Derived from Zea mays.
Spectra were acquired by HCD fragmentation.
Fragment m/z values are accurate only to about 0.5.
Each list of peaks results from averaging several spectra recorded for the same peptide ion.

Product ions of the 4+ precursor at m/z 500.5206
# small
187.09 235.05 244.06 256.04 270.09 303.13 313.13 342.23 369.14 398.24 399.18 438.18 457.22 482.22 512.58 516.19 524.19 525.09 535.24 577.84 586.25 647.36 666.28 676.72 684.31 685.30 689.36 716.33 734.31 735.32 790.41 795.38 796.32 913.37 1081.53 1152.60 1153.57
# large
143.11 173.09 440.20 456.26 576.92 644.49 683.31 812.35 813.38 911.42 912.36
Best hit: LGESFISLAGIVENEHKR - 0.99
Modified residues: none; Molecular formula: C88H143N25O28; Calculated mass: 1998.0534 Da; Matched intensity: 71%; Bond coverage: 9 of 17; Residues the ladder does not order: L1-I6, G10-I11, N14-E15, K17-R18
Explained peaks: 303.13 y2; 440.20 y3; 683.31 y5; 342.23 y5^2; 812.35 y6; 911.42 y7; 456.26 y7^2; 1081.53 y9; 1152.60 y10; 576.92 y10^2; 676.72 y12^2; 647.36 b6; 734.31 b7; 666.28 y5-17; 795.38 y6-17; 369.14 b4-18; 516.19 b5-18; 143.11 a2; 716.33 b7-18 or b14^2; 684.31 y5+i; 735.32 b7+i; 796.32 y6-17+i; 813.38 y6+i; 912.36 y7+i; 1153.57 y10+i